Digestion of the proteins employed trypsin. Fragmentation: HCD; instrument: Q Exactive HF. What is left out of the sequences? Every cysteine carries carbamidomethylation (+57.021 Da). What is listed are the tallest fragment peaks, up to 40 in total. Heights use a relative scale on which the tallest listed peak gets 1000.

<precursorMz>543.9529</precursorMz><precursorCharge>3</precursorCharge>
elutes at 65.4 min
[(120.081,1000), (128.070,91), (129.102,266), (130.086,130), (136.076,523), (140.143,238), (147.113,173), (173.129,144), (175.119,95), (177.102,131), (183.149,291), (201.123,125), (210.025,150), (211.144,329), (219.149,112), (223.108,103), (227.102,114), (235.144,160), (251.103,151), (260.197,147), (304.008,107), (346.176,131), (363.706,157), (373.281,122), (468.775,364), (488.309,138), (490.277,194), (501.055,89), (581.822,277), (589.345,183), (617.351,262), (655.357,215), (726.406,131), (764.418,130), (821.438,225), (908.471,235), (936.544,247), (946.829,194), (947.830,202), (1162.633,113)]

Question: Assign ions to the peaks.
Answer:
147.113	y1 +K
260.197	y2 +L
373.281	y3 +L
488.309	y4 +D
617.351	y5 +E
764.418	y6 +F
821.438	y7 +G
908.471	y8 +S
201.123	b2 +LS
129.102	y1-H2O
130.086	y1-NH3
346.176	b3-H2O
173.129	a2
223.108	int(SY-CO)
251.103	int(SY)
120.081	imm. F
136.076	imm. Y

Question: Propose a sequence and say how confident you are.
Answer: LSYVSTASGFEDLLK
Probability: 0.99
Close rivals: none

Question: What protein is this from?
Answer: NACHT, LRR and PYD domains-containing protein 11 (NLRP11, P59045), residues 669 to 683.

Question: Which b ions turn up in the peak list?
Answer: b2.

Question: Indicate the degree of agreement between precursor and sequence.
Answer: Error +4.4 ppm vs. calculated m/z 543.9505.

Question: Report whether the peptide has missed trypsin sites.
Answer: None.